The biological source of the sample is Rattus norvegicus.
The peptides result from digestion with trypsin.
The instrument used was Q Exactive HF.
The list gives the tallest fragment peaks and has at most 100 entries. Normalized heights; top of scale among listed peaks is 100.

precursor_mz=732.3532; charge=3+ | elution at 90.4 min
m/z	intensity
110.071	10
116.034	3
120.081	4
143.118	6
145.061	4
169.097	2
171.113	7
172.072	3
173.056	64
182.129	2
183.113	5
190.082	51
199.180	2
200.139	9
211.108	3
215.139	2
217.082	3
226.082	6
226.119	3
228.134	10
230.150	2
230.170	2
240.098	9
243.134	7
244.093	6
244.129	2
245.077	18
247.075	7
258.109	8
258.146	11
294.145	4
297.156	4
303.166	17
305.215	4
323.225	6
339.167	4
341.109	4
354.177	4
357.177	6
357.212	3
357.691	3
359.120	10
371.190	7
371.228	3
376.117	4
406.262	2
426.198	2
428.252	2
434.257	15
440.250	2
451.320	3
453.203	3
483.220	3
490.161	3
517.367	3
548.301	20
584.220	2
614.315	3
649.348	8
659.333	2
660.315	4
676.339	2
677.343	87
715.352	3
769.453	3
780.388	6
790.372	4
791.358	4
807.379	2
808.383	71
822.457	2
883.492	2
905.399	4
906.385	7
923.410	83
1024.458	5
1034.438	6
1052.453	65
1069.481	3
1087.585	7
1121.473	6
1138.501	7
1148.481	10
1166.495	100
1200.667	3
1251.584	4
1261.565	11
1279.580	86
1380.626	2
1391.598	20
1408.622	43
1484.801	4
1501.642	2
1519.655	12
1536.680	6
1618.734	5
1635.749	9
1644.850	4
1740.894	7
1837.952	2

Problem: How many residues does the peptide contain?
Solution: 17 amino acid residues.

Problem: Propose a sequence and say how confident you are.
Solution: [+304.2071]-ENEMDENLEQVSGIIGN
Reliability: very high

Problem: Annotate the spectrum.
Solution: 116.034 = y1-NH3, 143.118 = internal GI-CO, 145.061 = internal SG, 171.113 = internal GI, 172.072 = y2-H2O, 173.056 = y2-NH3, 190.082 = y2, 200.139 = internal NL-CO, 215.139 = internal LE-CO, 217.082 = internal DE-CO, 226.082 = internal NE-H2O, 226.119 = internal VSG-H2O, 228.134 = internal NL, 240.098 = internal EQ-H2O, 243.134 = internal LE, 244.093 = internal NE, 244.129 = internal VSG, 245.077 = internal DE, 247.075 = internal MD, 258.109 = internal EQ, 258.146 = internal SGI, 303.166 = y3, 305.215 = tag ion, 339.167 = internal ENL-H2O, 341.109 = internal DEN-H2O, 357.177 = internal ENL, 357.212 = internal VSGI, 359.120 = internal DEN, 371.190 = internal LEQ, 371.228 = internal SGII, 376.117 = internal EMD, 406.262 = a1, 434.257 = b1, 490.161 = internal NEMD, 548.301 = b2, 649.348 = a3, 659.333 = b3-H2O, 660.315 = b3-NH3, 677.343 = b3, 780.388 = a4, 790.372 = b4-H2O, 791.358 = b4-NH3, 808.383 = b4, 905.399 = b5-H2O, 906.385 = b5-NH3, 923.410 = b5, 1024.458 = a6, 1034.438 = b6-H2O, 1052.453 = b6, 1138.501 = a7, 1148.481 = b7-H2O, 1166.495 = b7, 1251.584 = a8, 1261.565 = b8-H2O, 1279.580 = b8, 1380.626 = a9, 1391.598 = b9-NH3, 1408.622 = b9, 1519.655 = b10-NH3, 1536.680 = b10, 1618.734 = b11-NH3, 1635.749 = b11

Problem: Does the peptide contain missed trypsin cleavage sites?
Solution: None were missed.